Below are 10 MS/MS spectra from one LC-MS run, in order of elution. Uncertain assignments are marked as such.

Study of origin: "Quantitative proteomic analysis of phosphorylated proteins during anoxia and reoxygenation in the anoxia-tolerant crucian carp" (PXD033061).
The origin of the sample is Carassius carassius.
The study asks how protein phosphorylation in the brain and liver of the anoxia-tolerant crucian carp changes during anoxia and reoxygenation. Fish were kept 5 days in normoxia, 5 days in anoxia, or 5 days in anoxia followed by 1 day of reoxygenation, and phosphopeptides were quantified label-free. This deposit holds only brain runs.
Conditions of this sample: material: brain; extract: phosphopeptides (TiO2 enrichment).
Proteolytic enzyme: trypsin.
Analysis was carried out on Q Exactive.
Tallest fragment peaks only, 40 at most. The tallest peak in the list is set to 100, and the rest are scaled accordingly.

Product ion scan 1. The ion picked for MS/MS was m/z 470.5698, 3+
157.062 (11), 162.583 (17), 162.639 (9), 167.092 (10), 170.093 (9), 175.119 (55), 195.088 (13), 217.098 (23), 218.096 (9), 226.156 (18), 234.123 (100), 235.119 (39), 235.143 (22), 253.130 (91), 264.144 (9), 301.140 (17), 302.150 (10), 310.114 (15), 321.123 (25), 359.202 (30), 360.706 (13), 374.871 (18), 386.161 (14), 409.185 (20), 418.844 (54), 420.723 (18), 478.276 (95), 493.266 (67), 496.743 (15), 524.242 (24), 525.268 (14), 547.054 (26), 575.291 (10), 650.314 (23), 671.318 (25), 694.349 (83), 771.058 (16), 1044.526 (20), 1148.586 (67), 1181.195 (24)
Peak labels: y2 253.130 | y4 478.276 | y9++ 493.266 | y10 1148.586 | b4 524.242 | y2-H2O 235.119 | a2 234.123 | internal-DGH 310.114 | internal-VDGH 409.185
Peptide call: NFYVDGHVPKPH
How sure: 70%
Alternative assignments: other, 30%

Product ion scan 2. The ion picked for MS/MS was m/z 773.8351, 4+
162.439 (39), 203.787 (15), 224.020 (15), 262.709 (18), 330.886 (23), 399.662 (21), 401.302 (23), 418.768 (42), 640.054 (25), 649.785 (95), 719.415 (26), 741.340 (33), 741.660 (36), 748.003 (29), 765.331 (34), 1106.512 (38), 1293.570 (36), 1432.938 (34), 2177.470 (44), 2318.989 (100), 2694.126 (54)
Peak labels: none
Peptide call: no peptide assigned

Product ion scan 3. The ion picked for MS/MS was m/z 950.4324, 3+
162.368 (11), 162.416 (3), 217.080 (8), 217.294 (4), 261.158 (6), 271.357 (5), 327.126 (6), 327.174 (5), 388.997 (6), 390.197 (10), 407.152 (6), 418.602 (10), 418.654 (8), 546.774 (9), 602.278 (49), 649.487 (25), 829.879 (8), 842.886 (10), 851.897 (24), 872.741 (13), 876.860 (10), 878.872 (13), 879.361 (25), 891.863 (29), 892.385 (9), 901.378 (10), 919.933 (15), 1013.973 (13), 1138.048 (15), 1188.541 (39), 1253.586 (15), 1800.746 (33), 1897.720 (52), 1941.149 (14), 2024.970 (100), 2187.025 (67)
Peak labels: none
Peptide call: unknown

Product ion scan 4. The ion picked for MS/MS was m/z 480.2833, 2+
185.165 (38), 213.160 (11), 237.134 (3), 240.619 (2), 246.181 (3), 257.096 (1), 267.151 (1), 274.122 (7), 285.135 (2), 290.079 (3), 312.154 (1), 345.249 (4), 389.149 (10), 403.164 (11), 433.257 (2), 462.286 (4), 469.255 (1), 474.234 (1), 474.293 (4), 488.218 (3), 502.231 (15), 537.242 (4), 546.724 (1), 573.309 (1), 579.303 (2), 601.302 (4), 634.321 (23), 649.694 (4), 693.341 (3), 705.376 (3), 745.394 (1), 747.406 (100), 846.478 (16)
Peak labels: y2 246.181 | y3 345.249 | y4 474.293 | y5 634.321 | y6 747.406 | y7 846.478 | b2 213.160 | a2 185.165 | internal-LC[+57.0215] 274.122 | internal-C[+57.0215]E 290.079 | internal-C[+57.0215]EV 389.149 | internal-LC[+57.0215]E 403.164 | internal-C[+57.0215]EVV 488.218 | internal-VLC[+57.0215]E 502.231
Peptide call: LVLC[+57.0215]EVVK
How sure: 98%
Elemental formula: C43H78N10O12S; Intensity explained: 85%; Cleavages seen: 6 of 7; Source protein: Glutamine synthetase (LOC113045628, A0A6P6JQK7); Residues: 96-103; Stretches of unproven order: V7-K8

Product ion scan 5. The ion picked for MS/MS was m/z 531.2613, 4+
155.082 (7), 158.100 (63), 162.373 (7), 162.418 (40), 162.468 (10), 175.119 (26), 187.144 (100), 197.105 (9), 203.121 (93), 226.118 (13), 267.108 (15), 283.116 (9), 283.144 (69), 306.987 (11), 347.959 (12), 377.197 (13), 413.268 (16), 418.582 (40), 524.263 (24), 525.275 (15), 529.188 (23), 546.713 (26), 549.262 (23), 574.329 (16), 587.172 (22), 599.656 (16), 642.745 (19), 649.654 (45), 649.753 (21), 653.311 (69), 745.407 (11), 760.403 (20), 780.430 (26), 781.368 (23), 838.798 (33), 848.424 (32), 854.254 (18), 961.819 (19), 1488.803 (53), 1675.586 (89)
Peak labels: none
Peptide call: no confident match

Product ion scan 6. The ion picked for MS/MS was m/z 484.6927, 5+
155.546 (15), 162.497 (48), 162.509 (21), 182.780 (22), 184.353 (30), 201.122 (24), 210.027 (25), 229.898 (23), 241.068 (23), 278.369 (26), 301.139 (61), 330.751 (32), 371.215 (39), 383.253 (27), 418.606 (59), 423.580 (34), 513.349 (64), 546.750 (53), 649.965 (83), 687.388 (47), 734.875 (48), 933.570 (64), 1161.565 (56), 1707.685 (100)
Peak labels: none
Peptide call: no reliable match

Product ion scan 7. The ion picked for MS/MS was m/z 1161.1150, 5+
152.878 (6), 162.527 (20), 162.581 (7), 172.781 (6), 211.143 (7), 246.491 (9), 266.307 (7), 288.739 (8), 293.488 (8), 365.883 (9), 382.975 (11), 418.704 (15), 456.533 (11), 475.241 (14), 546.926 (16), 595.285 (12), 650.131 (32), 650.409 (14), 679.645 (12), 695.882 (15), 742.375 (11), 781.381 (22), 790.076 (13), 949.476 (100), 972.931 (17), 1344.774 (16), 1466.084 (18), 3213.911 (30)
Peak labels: none
Peptide call: no peptide assigned

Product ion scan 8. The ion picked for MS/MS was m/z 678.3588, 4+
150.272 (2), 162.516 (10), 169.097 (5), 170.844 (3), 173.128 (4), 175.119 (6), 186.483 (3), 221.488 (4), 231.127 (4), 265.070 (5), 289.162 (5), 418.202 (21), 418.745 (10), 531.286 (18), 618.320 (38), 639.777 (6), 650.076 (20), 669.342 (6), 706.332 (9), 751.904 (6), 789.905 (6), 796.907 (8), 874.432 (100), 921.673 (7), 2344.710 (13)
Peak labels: none
Peptide call: none found

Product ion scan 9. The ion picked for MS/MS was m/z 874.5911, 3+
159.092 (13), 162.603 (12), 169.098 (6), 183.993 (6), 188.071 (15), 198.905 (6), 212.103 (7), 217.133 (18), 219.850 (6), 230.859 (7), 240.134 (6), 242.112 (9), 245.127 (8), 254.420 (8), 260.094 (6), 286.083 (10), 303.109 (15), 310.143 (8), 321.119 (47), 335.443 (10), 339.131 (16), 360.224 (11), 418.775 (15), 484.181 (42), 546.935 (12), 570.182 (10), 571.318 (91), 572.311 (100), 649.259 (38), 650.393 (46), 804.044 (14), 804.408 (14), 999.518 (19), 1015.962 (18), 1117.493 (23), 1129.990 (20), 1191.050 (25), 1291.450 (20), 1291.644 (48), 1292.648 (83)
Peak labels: none
Peptide call: not identified

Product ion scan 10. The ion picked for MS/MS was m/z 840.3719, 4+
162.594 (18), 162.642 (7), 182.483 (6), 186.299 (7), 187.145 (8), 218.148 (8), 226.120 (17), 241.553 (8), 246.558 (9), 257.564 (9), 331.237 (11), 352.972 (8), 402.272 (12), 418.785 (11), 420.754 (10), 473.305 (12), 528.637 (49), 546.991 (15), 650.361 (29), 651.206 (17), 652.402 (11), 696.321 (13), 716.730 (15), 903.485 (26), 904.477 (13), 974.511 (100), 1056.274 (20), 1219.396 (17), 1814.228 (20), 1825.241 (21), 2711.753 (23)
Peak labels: y2 218.148 | y3 331.237 | y4 402.272 | y5 473.305 | y9 903.485 | y10 974.511 | b11++ 651.206 | b12++ 716.730 | b9-H2O 1056.274 | b9-H2O++ 528.637 | internal-PQ 226.120
Peptide call: HSHM[+15.9949]S[+79.9663]SS[+79.9663]GSINMLESPQLATLADDVTAALAK
How sure: 10%
Alternative assignments: HSHM[+15.9949]S[+79.9663]S[+79.9663]SGSINMLESPQLATLADDVTAALAK, 10%; HSHM[+15.9949]SS[+79.9663]S[+79.9663]GSINMLESPQLATLADDVTAALAK, 10%; HS[+79.9663]HM[+15.9949]SSS[+79.9663]GSINMLESPQLATLADDVTAALAK, 10%; other, 60%
These differ only in where the modification sits.